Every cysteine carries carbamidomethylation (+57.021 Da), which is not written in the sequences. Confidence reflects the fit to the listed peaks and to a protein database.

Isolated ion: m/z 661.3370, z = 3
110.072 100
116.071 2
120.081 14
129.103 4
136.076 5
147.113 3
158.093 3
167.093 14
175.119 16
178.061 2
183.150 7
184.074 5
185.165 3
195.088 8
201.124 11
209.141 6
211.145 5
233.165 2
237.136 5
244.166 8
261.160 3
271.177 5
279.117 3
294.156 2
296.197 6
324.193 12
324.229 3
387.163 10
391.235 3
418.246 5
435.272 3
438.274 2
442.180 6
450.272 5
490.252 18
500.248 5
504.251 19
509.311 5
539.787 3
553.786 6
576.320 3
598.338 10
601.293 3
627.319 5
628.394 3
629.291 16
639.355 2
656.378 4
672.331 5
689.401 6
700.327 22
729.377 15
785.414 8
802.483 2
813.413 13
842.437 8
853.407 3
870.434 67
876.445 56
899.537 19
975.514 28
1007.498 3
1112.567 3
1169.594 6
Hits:
- RDDLEALGHVFMYFLR - 99%
Formula: C91H136N24O24S | Mass error: +0.6 ppm | Taxon: Neurospora crassa | Measured neutral mass: 1980.989 Da
Fragment ions:
y1 +R 175.119
y3 +FL 435.272
y4 +Y 598.338
y5 +M 729.377
y6 +F 876.445
y7 +V 975.514
y8 +H 1112.567
y9 +G 1169.594
b3 +RDD 387.163
b4 +L 500.248
b5 +E 629.291
b6 +A 700.327
b7 +L 813.413
b8 +G 870.434
b9 +H 1007.498
b9^2 504.251
b10^2 +V 553.786
b11^2 +F 627.319
y1-NH3 158.093
y2-NH3 271.177
y3-NH3 418.246
b8-NH3 853.407
a5 601.293
a6 672.331
a7 785.414
a8 842.437
int. GH-CO 167.093
int. GH 195.088
int. HV-CO 209.141
int. FL-CO 233.165
int. HV 237.136
int. FL 261.160
int. FM 279.117
int. GHV 294.156
int. FMY 442.180
Imm-H 110.072
Imm-F 120.081
Imm-Y 136.076

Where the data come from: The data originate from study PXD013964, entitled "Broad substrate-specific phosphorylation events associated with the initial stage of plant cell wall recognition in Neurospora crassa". Sampled organism(s): Neurospora crassa. Proteins were proteolysed with trypsin. The instrument used was Q Exactive.